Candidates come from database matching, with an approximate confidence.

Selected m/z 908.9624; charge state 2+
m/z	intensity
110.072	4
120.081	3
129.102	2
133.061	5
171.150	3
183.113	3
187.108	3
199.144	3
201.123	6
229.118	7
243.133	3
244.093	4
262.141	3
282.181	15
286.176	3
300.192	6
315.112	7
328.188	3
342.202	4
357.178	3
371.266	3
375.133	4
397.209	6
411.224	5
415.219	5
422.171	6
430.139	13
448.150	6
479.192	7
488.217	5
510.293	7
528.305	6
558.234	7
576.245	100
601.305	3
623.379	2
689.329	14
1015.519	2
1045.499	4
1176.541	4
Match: ISVVELMDQIIPGC(+57.02)DK (confidence 0.99)
Theoretical neutral mass: 1815.9111 Da
Precursor error: -0.4 ppm
Explained intensity: 89%
Cleavages seen: 11 of 15
Residues whose order the peaks leave open: I1-S2, V4-E5, D8-Q9, D15-K16
Marked peaks: 262.141 -> y2, 422.171 -> y3, 479.192 -> y4, 576.245 -> y5, 689.329 -> y6, 1045.499 -> y9, 1176.541 -> y10, 201.123 -> b2, 300.192 -> b3, 528.305 -> b5, 1015.519 -> b9, 129.102 -> y1-H2O, 558.234 -> y5-H2O, 183.113 -> b2-H2O, 282.181 -> b3-H2O, 510.293 -> b5-H2O, 623.379 -> b6-H2O, 171.150 -> internal VV-CO, 187.108 -> internal SV, 199.144 -> internal VV, 229.118 -> internal VE, 243.133 -> internal EL, 244.093 -> internal DQ, 286.176 -> internal SVV, 315.112 -> internal PGC(+57.02), 328.188 -> internal VVE, 342.202 -> internal VEL, 357.178 -> internal DQI, 375.133 -> internal MDQ, 415.219 -> internal SVVE, 430.139 -> internal PGC(+57.02)D, 488.217 -> internal LMDQ

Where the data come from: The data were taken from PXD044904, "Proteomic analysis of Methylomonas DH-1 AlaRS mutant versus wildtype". Sample species: Methylomonas sp. The study asks why a single-point mutation (L219M) in alanyl-tRNA synthetase raises lactate tolerance in the methanotroph Methylomonas sp. DH-1. Whole-cell proteomes of strains carrying wild-type AlaRS or AlaRS L219M were compared under normal growth and lactate stress. Sample conditions: strain: DH-1; material: cells; medium: nitrate mineral salts medium with 20% methane. Digestion enzyme: trypsin. Fragmentation was carried out by HCD, with Q Exactive Plus as the instrument.